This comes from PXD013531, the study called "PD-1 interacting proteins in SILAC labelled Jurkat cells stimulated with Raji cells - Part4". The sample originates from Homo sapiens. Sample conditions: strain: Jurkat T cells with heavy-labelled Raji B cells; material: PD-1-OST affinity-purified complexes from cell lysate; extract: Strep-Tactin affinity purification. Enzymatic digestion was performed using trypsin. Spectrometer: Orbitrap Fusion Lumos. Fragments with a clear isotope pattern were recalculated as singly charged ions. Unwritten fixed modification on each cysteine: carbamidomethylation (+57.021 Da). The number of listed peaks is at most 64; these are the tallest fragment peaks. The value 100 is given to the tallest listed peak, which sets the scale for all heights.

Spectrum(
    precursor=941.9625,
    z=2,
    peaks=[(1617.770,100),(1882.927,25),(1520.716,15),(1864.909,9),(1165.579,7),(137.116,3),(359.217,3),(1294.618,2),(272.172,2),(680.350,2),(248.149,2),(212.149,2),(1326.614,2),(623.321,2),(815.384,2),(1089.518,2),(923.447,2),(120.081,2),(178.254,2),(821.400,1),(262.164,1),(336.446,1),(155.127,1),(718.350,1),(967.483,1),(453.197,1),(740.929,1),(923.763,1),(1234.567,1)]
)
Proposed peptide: EK(+8.01)PPEEPTTWTGYFGK(+8.01) (very high)
PTMs: a heavy SILAC label on K2 and a heavy SILAC label on K16; Elemental formula: C75[13C]12H123N15[15N]4O27; Calculated monoisotopic mass: 1881.9120 Da; Error: -0.8 ppm; Bond coverage: 9 of 15; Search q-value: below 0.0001; Source protein: WD repeat domain phosphoinositide-interacting protein 2 (WIPI2, Q9Y4P8); Species: Homo sapiens; Measured neutral mass: 1881.910 Da
Fragment ions: imm(F) 120.081; y1-H2O+ 137.116; y1+ 155.127; y2+ 212.149; b2-H2O+ 248.149; y3+ 359.217; int. PPEE 453.197; y6+ 680.350; b6+ 718.350; y8+ 967.483; y10+ 1165.579; y11+ 1294.618; y13+ 1520.716; y14+ 1617.770; precursor+ 1882.927